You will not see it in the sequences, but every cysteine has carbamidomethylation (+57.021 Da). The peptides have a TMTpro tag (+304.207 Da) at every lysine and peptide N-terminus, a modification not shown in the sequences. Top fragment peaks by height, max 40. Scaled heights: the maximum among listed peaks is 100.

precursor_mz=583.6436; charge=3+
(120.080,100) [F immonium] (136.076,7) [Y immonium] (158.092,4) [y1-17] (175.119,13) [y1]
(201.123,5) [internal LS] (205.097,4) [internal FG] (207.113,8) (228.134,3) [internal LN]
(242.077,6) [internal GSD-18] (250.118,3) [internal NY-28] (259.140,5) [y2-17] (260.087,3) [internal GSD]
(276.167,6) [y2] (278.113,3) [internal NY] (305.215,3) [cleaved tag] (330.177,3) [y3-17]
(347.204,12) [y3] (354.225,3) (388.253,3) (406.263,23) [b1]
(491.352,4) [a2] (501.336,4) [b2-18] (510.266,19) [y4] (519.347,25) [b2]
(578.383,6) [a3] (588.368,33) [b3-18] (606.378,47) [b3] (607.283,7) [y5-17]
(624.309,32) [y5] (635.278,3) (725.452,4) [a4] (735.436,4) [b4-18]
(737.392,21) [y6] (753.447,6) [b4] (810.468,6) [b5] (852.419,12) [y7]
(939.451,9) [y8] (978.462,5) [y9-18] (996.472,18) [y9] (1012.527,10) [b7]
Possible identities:
  TLSFGSDLNYATR [firm, 99%]
Modified residues: only the fixed ones
Elemental formula: C71[13C]7H122N18[15N]2O25
Mass error: +1.4 ppm
Matched intensity: 97%
Cleavages seen: 12 of 12
From protein: Eukaryotic translation initiation factor 3 subunit A (EIF3A, Q14152)
Species: Homo sapiens
Residues the ladder does not order: none

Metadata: Organism of origin: Homo sapiens. Cleaved with trypsin. Fragmentation | HCD.